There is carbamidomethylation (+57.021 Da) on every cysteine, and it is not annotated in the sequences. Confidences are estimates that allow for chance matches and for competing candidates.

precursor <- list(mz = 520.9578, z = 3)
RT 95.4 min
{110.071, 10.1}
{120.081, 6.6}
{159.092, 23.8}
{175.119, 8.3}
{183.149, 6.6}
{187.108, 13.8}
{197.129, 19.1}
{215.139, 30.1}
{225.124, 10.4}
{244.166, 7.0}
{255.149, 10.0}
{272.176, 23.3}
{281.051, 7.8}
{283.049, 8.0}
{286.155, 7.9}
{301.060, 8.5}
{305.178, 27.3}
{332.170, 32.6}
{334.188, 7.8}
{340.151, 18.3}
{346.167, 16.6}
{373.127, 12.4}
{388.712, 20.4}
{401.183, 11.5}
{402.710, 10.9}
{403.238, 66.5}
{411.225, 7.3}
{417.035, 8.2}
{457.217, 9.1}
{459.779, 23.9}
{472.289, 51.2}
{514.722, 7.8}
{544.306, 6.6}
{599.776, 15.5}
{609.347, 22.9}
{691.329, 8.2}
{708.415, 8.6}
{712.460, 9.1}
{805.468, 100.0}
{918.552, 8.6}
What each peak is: {"175.119": "y1 +R", "472.289": "y4 +PVT", "609.347": "y5 +H", "305.178": "y5++", "708.415": "y6 +V", "805.468": "y7 +P", "403.238": "y7++", "918.552": "y8 +L", "459.779": "y8++", "544.306": "y9-NH3++", "225.124": "b2-H2O", "340.151": "b3-H2O", "215.139": "a2", "197.129": "int PV", "286.155": "int VW", "334.188": "int PVH", "401.183": "int DVW", "110.071": "imm H", "159.092": "imm W"}
First choice: ELDVWLPVHPVTR
Estimated confidence: 0.99
PTMs: none | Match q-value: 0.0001 | Source protein: Probable DNA polymerase III (Epsilon subunit) DnaQ (dnaQ, O69678) | Protein positions: 180-192 | Measured neutral mass: 1559.852 Da | Order taken from the database: E1-W5, P10-T12

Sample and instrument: This one is from Mycobacterium tuberculosis H37Rv. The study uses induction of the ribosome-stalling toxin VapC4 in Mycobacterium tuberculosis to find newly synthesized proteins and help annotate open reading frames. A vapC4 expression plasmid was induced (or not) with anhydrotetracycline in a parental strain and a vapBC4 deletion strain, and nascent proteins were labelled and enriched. The proteins underwent trypsin digestion. Instrument used: Orbitrap Eclipse.